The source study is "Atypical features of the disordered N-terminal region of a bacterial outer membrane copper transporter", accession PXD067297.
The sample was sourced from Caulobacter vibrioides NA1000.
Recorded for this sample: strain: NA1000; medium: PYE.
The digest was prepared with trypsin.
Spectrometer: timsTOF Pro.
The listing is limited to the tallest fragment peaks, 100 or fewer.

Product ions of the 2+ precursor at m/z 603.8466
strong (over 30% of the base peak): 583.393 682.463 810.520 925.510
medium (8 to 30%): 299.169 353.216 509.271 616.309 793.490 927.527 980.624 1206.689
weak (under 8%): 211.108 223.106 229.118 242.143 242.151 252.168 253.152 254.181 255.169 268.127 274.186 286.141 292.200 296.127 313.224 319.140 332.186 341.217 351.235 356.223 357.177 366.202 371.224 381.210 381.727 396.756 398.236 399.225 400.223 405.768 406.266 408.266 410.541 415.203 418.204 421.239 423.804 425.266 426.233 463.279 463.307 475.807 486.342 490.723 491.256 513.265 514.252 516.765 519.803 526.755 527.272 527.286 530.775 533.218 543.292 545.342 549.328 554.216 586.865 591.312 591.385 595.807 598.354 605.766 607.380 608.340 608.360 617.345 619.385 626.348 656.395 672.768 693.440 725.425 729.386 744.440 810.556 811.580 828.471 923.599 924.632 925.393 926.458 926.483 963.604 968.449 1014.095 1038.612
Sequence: APIPVLPTVHY
Conf.: 0.80
Other possibilities: nothing close
Measured neutral mass: 1205.679 Da
Peaks accounted for: 319.140 y2, 418.204 y3, 519.803 y9++, 591.385 b6, 616.309 y5, 729.386 y6, 828.471 y7, 925.510 y8, 1038.612 y9, 1206.689 p